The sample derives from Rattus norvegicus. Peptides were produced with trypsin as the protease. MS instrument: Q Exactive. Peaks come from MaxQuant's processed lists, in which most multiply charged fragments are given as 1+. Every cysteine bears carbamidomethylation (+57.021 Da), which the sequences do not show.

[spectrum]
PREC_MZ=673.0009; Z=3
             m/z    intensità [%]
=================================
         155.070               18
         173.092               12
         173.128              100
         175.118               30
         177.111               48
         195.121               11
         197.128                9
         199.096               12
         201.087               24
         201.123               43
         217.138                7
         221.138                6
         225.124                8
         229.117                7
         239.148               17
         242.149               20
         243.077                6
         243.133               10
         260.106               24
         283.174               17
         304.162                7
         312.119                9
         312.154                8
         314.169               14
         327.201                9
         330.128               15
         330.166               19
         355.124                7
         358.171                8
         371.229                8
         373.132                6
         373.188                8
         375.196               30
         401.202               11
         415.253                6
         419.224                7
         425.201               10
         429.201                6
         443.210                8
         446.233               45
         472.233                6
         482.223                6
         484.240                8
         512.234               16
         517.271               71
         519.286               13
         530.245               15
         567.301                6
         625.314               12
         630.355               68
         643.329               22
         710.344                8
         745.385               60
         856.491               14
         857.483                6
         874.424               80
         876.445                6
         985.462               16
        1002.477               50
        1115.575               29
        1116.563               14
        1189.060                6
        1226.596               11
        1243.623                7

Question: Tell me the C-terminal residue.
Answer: Arginine (R)

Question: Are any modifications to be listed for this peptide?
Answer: No, none.

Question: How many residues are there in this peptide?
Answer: Peptide length = 18 residues.

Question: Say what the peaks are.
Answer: 175.118: y1; 304.162: y2; 375.196: y3; 446.233: y4; 517.271: y5; 630.355: y6; 745.385: y7; 373.188: y7 2+; 874.424: y8; 1002.477: y9; 1115.575: y10; 1243.623: y11; 201.123: b2; 330.166: b3; 401.202: b4; 530.245: b5; 643.329: b6; 358.171: y3-NH3; 429.201: y4-NH3; 985.462: y9-NH3; 1226.596: y11-NH3; 312.154: b3-H2O; 512.234: b5-H2O; 625.314: b6-H2O; 173.128: a2; 173.092: internal EA-CO; 201.087: internal EA; 225.124: internal LE-H2O; 229.117: internal DL; 242.149: internal QL; 243.133: internal LE; 260.106: internal MQ; 312.119: internal EAE-H2O; 314.169: internal LEA; 327.201: internal LAAA; 330.128: internal EAE; 355.124: internal QED-H2O; 373.132: internal QED; 443.210: internal LEAE

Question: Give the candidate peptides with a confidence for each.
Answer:
#1 SLEAELMQLQEDLAAAER (high, 99%)

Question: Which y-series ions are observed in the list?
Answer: y1, y2, y3, y4, y5, y6, y7, y8, y9, y10 and y11.

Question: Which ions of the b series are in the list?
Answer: b2, b3, b4, b5 and b6.